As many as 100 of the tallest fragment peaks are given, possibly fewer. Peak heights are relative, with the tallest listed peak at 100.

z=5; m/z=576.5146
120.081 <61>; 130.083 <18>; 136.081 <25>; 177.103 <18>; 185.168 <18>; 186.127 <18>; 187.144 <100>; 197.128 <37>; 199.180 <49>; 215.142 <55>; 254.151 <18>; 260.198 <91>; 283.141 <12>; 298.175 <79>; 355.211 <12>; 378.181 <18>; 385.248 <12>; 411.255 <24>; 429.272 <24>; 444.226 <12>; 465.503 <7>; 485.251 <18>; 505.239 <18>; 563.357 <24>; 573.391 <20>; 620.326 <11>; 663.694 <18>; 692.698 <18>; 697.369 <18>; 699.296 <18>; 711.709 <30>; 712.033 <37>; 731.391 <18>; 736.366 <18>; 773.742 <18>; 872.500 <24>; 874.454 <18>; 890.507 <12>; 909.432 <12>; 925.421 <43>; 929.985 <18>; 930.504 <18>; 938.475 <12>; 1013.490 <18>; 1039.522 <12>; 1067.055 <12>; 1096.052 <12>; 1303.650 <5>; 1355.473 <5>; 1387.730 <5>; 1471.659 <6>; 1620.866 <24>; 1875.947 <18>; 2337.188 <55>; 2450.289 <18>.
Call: LTTIIGFGSLQQGTHSVHGAALKADDIK, probability 0.90
Theoretical neutral mass: 2877.5349 Da
Intensity explained: 58%
Backbone bonds with an ion: 10 of 27
Residues whose order the peaks leave open: L1-T2, T3-I4, G6-F7, Q12-T14, H15-D26, I27-K28
Annotation: F immonium at 120.08, a2 at 187.14, b2-H2O at 197.13, b2 at 215.14, y2 at 260.20, b3-H2O at 298.18, internal TIIG at 385.25, b4-H2O at 411.26, b4 at 429.27, y19 3+ at 663.69, y20 3+ at 692.70, y21 3+ at 711.71, y14 2+ at 731.39, b9-H2O at 872.50, y17 2+ at 874.45, b9 at 890.51, y18-NH3 2+ at 929.99, b18-H2O 2+ at 930.50, y18 2+ at 938.48, y21 2+ at 1067.06, y18 at 1875.95, y23 at 2337.19, y24 at 2450.29

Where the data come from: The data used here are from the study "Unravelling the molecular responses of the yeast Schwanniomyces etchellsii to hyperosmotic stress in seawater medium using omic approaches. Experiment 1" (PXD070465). The digestion used trypsin. MS/MS acquired on TripleTOF 6600+.